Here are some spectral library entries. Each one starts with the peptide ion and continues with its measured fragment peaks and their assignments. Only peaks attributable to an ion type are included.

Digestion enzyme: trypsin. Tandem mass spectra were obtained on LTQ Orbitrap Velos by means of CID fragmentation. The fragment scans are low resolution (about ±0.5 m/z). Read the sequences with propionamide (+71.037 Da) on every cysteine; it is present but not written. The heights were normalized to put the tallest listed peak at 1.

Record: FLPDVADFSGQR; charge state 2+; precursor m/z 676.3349
360.18  0.017 (y_3),
447.21  0.021 (y_4),
537.23  0.021 (y_10-H2O^2),
546.26  1.000 (y_10^2),
572.34  0.033 (b_5),
594.30  0.035 (y_5),
643.19  0.021 (b_6),
709.33  0.047 (y_6),
780.41  0.080 (y_7),
781.48  0.016 (y_7 13C),
879.36  0.022 (y_8),
992.46  0.017 (b_9),
1091.53  0.137 (y_10),
1092.50  0.034 (y_10 13C)
Probability: 99%

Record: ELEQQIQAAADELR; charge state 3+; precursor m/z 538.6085
288.19  0.176 (y_2),
373.26  0.146 (y_7^2),
417.26  0.205 (y_3),
426.40  0.208 (b_7-H2O^2),
435.22  0.371 (b_7^2),
437.32  0.386 (y_8^2),
461.79  0.310 (b_8-H2O^2),
470.85  0.879 (b_8^2),
493.70  0.165 (y_9^2),
497.40  0.477 (b_9-H2O^2),
515.34  0.180 (y_4-NH3),
532.28  0.355 (y_4),
603.33  1.000 (y_5),
604.35  0.134 (y_5 13C),
628.46  0.436 (b_5),
657.36  0.220 (y_6-NH3),
674.44  0.454 (y_6),
741.44  0.247 (b_6),
745.43  0.740 (y_7),
873.55  0.188 (y_8)
Probability: 99%